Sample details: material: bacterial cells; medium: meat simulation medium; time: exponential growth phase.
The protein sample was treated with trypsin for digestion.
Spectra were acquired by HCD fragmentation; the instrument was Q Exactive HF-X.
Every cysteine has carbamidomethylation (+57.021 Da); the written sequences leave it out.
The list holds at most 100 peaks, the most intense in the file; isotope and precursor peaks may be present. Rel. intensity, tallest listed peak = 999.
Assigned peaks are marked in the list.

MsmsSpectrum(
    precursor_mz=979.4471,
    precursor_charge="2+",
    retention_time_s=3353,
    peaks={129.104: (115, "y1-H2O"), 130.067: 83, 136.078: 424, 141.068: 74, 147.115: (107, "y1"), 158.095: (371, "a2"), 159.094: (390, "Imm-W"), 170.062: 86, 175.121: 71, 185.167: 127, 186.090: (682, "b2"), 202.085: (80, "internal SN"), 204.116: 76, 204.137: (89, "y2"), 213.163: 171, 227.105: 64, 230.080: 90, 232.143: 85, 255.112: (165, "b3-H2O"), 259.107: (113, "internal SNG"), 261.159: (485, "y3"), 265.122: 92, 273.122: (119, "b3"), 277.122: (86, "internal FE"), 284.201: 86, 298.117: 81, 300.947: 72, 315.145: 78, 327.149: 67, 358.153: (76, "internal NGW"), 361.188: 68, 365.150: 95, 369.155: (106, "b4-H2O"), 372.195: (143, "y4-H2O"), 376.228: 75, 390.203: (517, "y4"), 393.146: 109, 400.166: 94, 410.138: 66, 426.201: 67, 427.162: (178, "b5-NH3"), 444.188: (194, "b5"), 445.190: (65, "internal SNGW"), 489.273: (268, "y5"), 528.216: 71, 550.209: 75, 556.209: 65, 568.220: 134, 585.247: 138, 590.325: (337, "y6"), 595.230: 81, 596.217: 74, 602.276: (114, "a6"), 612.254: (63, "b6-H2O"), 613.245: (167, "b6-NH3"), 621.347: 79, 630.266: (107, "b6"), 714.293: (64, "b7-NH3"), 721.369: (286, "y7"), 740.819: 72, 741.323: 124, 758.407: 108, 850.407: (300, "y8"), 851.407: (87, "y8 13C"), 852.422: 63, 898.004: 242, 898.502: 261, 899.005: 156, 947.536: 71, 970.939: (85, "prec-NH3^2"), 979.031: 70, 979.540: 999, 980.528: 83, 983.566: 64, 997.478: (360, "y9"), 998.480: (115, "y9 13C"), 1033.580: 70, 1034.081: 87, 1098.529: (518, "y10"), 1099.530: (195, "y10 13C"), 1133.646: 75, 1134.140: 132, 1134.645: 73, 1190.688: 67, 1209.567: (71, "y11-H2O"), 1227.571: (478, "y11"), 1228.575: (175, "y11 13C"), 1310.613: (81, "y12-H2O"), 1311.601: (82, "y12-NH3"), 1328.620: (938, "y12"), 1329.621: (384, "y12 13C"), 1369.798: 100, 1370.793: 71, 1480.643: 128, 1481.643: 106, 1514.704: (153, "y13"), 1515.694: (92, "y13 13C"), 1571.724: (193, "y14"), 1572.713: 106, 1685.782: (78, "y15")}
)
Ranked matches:
1) NASNGWTETFEMTVEGGK (confidence 0.99)
PTMs: none; Molecular formula: C83H124N22O31S; Calculated monoisotopic mass: 1956.8524 Da; Explained intensity: 60%; Bond coverage: 16 of 17; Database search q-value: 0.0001; Source protein: Extracellular electron transfer flavoprotein PplA (pplA, A0AAW9K6Z1); Location: 198-215; Organism: Carnobacterium maltaromaticum; Neutral mass: 1956.880 Da; Order not shown by the fragments: N1-A2